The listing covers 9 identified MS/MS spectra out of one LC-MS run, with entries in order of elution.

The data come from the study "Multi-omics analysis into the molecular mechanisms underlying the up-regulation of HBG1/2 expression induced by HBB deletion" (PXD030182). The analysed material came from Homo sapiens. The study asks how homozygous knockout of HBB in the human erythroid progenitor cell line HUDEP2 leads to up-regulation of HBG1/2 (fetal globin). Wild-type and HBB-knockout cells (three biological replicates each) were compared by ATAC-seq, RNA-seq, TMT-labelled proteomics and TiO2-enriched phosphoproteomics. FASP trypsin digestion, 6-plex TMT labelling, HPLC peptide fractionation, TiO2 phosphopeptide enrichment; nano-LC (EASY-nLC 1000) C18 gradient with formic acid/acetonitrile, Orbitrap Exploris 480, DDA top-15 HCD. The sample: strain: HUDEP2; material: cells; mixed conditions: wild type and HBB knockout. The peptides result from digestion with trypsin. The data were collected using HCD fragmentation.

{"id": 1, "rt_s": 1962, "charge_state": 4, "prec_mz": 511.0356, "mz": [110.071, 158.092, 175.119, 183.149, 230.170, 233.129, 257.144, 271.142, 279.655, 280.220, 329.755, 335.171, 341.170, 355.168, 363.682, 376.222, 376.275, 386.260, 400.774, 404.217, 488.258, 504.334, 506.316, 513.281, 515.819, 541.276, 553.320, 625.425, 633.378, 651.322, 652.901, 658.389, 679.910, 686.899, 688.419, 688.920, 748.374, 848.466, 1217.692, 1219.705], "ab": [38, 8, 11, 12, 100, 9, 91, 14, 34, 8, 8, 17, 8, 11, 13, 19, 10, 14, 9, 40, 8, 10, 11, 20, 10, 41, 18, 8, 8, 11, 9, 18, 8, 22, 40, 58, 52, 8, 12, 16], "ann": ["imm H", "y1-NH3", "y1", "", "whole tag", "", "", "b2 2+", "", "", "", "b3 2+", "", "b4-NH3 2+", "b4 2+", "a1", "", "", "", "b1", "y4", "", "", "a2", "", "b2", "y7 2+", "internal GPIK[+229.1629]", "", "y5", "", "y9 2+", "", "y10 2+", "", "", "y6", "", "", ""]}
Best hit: [+229.1629]-C[+71.0371]HQGPIK[+229.1629]PYQQGR [fairly confident]

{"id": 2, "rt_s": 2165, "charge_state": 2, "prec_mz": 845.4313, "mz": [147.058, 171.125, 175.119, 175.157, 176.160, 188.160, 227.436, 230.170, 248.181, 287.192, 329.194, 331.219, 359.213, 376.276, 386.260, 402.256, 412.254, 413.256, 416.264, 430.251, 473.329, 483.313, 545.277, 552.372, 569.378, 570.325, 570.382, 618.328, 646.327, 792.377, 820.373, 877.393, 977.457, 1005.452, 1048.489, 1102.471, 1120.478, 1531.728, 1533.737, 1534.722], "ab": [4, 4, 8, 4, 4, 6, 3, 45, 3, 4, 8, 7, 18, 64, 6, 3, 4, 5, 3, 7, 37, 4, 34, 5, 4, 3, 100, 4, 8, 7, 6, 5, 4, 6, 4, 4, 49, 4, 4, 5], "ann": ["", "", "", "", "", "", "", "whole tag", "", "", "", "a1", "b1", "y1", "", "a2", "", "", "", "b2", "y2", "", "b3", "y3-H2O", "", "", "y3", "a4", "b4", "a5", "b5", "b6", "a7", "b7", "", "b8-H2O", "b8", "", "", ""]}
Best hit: [+229.1629]-EADTC[+71.0371]GQDPPK[+229.1629] [fairly confident]

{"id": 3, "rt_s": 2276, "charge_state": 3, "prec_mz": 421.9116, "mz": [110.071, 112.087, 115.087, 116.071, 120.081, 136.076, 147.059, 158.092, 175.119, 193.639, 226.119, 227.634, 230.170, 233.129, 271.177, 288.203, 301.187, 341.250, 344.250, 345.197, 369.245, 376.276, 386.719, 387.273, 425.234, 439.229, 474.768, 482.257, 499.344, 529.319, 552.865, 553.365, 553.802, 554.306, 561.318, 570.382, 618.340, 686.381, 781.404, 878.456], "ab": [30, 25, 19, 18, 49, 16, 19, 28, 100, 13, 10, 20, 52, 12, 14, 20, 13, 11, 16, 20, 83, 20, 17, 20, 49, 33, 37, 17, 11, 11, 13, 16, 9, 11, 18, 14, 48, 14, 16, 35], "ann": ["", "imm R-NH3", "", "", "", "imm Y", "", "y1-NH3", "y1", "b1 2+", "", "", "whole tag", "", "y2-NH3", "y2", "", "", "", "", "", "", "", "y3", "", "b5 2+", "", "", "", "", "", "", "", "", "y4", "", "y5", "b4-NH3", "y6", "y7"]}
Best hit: [+229.1629]-RPYGC[+71.0371]VLR [fairly confident]

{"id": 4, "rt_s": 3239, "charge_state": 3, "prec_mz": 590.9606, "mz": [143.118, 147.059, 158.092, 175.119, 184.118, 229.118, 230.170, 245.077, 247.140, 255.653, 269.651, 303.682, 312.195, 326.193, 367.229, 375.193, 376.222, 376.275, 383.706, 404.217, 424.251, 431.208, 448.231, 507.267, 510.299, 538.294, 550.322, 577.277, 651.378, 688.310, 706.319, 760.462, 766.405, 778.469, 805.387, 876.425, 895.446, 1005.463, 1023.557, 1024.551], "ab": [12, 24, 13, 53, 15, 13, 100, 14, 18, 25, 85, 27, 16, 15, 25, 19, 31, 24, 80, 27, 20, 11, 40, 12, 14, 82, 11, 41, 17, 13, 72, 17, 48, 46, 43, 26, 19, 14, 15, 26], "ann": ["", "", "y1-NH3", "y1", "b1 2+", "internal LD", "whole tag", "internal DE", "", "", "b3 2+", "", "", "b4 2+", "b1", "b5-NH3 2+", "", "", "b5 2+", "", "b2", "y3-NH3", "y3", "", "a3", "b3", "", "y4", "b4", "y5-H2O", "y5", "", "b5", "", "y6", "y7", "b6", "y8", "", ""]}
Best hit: [+229.1629]-HGNLDEAVEEC[+71.0371]VR [fairly confident]

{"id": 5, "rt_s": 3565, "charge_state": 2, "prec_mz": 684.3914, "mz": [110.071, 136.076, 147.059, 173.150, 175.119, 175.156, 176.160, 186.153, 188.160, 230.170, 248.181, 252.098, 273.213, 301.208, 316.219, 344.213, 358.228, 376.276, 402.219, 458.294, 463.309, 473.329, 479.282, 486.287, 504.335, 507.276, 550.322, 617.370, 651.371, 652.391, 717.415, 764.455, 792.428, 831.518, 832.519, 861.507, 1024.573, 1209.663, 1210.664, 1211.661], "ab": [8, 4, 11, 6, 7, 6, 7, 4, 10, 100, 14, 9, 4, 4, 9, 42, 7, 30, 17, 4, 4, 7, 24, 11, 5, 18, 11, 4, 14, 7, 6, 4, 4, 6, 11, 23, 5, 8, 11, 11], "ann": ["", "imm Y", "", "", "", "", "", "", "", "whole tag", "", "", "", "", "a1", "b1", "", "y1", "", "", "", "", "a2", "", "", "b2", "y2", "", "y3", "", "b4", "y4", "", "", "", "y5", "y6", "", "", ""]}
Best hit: [+229.1629]-NYPLTC[+71.0371]K[+229.1629] [fairly confident]

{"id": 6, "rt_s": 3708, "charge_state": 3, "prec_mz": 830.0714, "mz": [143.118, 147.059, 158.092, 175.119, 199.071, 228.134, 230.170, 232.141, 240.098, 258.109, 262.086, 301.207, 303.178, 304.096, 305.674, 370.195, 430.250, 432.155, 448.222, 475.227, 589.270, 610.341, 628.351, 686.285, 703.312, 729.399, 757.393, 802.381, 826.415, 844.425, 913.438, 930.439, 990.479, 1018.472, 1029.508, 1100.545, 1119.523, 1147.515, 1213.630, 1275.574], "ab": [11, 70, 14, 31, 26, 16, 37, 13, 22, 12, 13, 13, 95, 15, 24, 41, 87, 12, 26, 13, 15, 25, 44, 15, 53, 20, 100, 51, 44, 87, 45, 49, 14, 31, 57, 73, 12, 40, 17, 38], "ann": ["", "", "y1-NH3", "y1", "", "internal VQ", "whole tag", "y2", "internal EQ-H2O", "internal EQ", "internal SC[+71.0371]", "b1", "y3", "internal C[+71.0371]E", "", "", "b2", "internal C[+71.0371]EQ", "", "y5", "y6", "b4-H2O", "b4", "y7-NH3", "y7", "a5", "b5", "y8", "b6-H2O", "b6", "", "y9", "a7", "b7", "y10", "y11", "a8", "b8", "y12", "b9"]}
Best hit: [+229.1629]-AEPTESC[+71.0371]EQIAVQVNNGDAGR [fairly confident]

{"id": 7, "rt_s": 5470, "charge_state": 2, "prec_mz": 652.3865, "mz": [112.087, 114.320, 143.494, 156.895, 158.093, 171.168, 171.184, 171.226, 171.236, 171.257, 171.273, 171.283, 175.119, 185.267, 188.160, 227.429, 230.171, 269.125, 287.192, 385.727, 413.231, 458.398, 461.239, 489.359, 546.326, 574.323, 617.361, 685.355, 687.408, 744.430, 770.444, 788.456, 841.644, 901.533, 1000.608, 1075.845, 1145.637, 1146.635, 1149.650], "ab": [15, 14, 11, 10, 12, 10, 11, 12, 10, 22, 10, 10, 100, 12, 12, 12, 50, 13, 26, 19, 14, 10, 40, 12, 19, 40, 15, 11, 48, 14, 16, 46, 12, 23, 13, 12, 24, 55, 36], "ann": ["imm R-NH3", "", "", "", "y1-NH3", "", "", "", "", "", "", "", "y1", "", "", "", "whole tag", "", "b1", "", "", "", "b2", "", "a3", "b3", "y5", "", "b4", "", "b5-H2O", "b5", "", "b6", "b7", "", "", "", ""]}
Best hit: [+229.1629]-GC[+71.0371]ILTLVER [fairly confident]

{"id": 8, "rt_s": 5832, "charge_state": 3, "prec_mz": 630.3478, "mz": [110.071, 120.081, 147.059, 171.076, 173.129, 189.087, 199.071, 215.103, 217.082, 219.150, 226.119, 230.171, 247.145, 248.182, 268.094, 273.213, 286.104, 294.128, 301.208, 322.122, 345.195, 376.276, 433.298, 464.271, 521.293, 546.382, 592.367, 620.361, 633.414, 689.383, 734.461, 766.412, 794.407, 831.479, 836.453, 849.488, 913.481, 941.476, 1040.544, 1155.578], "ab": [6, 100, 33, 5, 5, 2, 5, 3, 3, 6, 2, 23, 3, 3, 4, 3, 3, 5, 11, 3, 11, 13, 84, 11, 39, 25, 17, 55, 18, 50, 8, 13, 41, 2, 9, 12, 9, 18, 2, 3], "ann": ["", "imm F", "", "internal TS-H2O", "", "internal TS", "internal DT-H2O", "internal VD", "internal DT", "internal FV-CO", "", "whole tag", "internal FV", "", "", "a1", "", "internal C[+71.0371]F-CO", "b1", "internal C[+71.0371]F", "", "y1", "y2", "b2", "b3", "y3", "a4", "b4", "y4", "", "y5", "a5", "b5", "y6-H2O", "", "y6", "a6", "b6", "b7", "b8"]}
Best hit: [+229.1629]-AYGVC[+71.0371]FVDTSLGK[+229.1629] [fairly confident]

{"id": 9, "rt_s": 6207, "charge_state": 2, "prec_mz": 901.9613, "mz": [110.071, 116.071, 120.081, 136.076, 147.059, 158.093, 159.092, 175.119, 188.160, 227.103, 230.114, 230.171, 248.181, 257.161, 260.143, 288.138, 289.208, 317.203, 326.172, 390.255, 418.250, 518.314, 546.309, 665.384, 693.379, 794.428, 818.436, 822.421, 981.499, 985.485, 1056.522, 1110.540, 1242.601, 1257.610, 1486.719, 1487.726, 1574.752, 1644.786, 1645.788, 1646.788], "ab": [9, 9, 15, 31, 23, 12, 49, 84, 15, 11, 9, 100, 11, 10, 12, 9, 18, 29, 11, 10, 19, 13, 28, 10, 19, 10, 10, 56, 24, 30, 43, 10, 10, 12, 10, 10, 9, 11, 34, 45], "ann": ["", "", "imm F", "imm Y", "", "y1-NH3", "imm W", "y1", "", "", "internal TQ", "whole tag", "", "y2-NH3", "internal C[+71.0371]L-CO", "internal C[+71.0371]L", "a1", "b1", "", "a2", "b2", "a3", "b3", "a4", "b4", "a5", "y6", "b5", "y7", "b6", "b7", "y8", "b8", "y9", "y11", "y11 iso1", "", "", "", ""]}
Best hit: [+229.1629]-STQFEYAWC[+71.0371]LVR [fairly confident]